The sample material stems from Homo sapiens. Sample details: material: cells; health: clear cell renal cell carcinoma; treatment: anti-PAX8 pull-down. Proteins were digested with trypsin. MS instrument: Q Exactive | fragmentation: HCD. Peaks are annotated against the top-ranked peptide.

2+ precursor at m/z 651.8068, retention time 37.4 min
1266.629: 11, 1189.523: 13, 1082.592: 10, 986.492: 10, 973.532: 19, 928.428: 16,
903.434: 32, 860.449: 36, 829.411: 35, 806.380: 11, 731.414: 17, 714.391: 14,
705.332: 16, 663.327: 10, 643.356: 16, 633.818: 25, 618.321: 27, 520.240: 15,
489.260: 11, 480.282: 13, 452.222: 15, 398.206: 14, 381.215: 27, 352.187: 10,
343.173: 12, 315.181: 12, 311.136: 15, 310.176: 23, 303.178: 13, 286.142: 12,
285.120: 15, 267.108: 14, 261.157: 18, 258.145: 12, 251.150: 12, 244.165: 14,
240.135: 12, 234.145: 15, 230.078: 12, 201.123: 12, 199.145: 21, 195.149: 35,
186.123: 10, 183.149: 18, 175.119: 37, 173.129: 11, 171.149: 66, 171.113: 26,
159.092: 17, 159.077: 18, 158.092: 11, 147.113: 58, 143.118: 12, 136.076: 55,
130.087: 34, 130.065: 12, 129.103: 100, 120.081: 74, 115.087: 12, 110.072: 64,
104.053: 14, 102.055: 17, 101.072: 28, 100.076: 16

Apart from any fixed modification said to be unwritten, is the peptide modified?
Yes, the following: deamidation on N6.

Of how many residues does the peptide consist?
12 amino acid residues.

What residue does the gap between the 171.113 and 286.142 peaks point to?
A gap of 115.029 fits aspartate (D), residue mass 115.027.

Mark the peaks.
147.113  y1 +K
310.176  y2 +Y
381.215  y3 +A
480.282  y4 +V
714.391  y6 +AY
829.411  y7 +N(+0.98)
1189.523  y11
171.113  b2 +IG
286.142  b3 +D
129.103  y1-H2O
130.087  y1-NH3
143.118  a2
258.145  a3
230.078  GDG internal
104.053  imm(M)
136.076  imm(Y)

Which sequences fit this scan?
  IGDGMN(+0.98)AYVAYK [0.99]

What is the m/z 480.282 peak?
The annotation at m/z 480.282 is y4, which stands for the last 4 residues (VAYK), charge 1+.

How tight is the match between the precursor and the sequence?
The deviation from the calculated m/z of 651.8054 is +2.2 ppm.

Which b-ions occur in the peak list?
b2 and b3.

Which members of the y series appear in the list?
y1, y2, y3, y4, y6, y7 and y11.